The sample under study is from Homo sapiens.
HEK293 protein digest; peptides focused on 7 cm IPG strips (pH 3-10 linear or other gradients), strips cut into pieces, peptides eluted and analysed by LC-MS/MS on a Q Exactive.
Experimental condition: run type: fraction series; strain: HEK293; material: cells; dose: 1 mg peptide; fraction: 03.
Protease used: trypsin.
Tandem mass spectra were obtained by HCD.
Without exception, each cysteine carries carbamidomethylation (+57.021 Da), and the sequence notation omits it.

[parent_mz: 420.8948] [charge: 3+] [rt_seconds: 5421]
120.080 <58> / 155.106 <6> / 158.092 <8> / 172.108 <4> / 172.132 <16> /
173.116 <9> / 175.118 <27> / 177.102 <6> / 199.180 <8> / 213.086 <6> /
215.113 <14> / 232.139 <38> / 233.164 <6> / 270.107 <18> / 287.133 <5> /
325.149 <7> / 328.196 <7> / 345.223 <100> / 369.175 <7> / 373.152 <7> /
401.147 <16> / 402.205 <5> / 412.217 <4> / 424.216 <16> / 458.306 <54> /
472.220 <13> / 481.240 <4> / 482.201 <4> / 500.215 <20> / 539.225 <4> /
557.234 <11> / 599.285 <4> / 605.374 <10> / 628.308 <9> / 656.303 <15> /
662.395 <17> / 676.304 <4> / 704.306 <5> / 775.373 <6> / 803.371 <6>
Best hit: VPDGMVGFIIGR, 99%
Mods: none
Precursor mass error: -5.6 ppm
Protein: Far upstream element-binding protein 1 (FUBP1, Q96AE4)
Position in protein: 107-118
Observed mass: 1259.663 Da
Interpreted peaks: Imm-F = 120.080, y1-NH3 = 158.092, y3++ = 173.116, y1 = 175.118, int. PD = 213.086, y2-NH3 = 215.113, y2 = 232.139, int. PDG = 270.107, y3-NH3 = 328.196, y3 = 345.223, b4 = 369.175, int. PDGM = 401.147, y4 = 458.306, a5 = 472.220, b5-H2O = 482.201, b5 = 500.215, int. PDGMVG = 557.234, b6 = 599.285, y5 = 605.374, a7 = 628.308, b7 = 656.303, y6 = 662.395, a8 = 775.373, b8 = 803.371